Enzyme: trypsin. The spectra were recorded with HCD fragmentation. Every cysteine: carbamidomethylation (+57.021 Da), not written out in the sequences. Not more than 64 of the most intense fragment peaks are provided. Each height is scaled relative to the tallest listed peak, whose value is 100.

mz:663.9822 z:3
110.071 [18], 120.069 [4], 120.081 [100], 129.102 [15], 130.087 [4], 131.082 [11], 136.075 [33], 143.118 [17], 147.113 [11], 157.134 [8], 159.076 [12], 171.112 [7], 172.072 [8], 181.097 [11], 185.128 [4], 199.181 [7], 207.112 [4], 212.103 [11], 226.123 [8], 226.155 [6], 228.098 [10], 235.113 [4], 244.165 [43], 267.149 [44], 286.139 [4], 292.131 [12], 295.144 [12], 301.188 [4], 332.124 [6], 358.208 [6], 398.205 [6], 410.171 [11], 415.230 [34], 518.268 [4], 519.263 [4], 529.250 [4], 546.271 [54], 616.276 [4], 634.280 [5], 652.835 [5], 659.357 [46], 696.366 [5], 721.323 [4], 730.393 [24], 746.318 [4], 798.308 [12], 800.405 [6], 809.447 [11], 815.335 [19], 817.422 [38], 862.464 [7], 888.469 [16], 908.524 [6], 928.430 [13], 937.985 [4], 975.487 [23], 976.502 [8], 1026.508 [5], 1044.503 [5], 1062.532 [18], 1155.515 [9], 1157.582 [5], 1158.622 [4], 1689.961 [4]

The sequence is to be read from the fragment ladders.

At charge 3+, a precursor m/z of 663.9822 gives a neutral mass of 1988.925 Da.

Reading from the C-terminal end, the y series starts at water plus a proton (19.018):
y1 147.113: +128.095 = K
y2 244.165: +97.052 = P
y3 358.208: +114.043 = N
y4 415.230: +57.022 = G
y5 546.271: +131.041 = M
y6 659.357: +113.086 = L/I
y7 730.393: +71.036 = A
y8 817.422: +87.029 = S
y9 888.469: +71.047 = A
y10 975.487: +87.018 = S
y11 1062.532: +87.045 = S
Beyond the last y ion, up to the whole peptide (MH+): 927.40 = unidentified residues

b ladder as read from the N-terminus, with a proton (1.007) as the base:
b2 295.144: +294.137 = a mass that would fit F + F
b3 410.171: +115.027 = D
b ion 815.335: +405.164 = unidentified residues
b ion 928.430: +113.095 = L/I

Reading, N- to C-terminus: [294.137]D[405.164]LSSASALMGNPK (unresolved stretches are given as masses). I and L are not distinguished.

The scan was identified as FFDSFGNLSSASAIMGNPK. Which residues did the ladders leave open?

The gap of 294.137 is FF, calculated 294.137.
The gap of 405.164 is SFGN, calculated 405.165.
The peptide's calculated mass is 1988.930 Da.

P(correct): 99%
Peak assignments:
m/z 147.113: y1
m/z 244.165: y2
m/z 358.208: y3
m/z 415.230: y4
m/z 546.271: y5
m/z 659.357: y6
m/z 730.393: y7
m/z 817.422: y8
m/z 888.469: y9
m/z 975.487: y10
m/z 1062.532: y11
m/z 295.144: b2
m/z 410.171: b3
m/z 815.335: b7
m/z 928.430: b8
m/z 129.102: y1-H2O
m/z 130.087: y1-NH3
m/z 226.155: y2-H2O
m/z 398.205: y4-NH3
m/z 529.250: y5-NH3
m/z 800.405: y8-NH3
m/z 1044.503: y11-H2O
m/z 798.308: b7-NH3
m/z 1155.515: b11-H2O
m/z 267.149: a2
m/z 131.082: int SA-CO
m/z 157.134: int AI-CO
m/z 159.076: int SA
m/z 172.072: int GN
m/z 185.128: int AI
m/z 212.103: int NP
m/z 292.131: int SFG
m/z 120.081: F immonium